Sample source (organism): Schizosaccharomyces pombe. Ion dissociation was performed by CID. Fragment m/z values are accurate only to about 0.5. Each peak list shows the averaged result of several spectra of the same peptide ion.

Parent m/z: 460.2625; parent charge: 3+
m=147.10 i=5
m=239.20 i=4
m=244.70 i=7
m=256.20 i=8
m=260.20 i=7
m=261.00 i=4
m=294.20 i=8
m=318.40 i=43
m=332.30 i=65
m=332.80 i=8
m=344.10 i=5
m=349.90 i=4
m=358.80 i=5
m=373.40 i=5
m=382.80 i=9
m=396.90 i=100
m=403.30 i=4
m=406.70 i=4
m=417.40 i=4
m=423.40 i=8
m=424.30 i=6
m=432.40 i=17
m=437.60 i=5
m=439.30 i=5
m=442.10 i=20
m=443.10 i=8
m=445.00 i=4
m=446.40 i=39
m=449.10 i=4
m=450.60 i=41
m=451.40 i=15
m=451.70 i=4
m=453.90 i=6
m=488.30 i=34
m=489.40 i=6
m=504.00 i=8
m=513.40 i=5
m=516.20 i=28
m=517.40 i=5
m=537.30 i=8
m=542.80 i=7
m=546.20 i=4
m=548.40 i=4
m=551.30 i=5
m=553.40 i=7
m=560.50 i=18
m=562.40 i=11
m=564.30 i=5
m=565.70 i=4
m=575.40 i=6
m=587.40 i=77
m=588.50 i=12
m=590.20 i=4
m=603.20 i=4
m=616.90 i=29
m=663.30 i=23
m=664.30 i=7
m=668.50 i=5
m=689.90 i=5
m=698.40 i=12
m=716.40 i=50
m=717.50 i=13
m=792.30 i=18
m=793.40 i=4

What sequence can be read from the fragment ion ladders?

Since the precursor at m/z 460.2625 has charge 3+, its neutral mass is 1377.766 Da.

y series read C-terminus first; origin at water plus a proton (19.018):
y1 147.10: +128.08 = K/Q
y2 260.20: +113.10 = L/I
y3 373.40: +113.20 = L/I
y4 488.30: +114.90 = D
y5 587.40: +99.10 = V
y6 716.40: +129.00 = E
MH+ exceeds the last y ion by 662.37, corresponding to a gap, not read here

b series read N-terminus first; origin at a proton (1.007):
b2 256.20: +255.19 = possibly R + V (order not shown)
b4 516.20: +260.00 = possibly E + M, or F + L/I, or L/I + M(+15.99), or P + Y (order not shown)
b5 663.30: +147.10 = F
b6 792.30: +129.00 = E

Result: <gap 255.19><gap 260.00>FEVDLL(K/Q), incomplete where a mass is shown. Any L could be I.

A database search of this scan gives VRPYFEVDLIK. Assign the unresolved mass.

Gap 255.19 -> VR (255.170)
Gap 260.00 -> PY (260.116)
Whole peptide: calculated 1377.766 Da, measured 1377.766.

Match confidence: confident, 99%
Fragment assignments:
y1 147.10
b2 256.20
y2 260.20
y5^2+ 294.20
b5^2+ 332.30
y6^2+ 358.80
y3 373.40
b6^2+ 396.90
y7-H2O^2+ 423.40
y7^2+ 432.40
b7^2+ 446.40
y4 488.30
y4 iso1 489.40
b4 516.20
b9^2+ 560.50
y9^2+ 562.40
y5 587.40
y5 iso1 588.50
b10^2+ 616.90
b5 663.30
b5 iso1 664.30
y6-H2O 698.40
y6 716.40
y6 iso1 717.50
b6 792.30
b6 iso1 793.40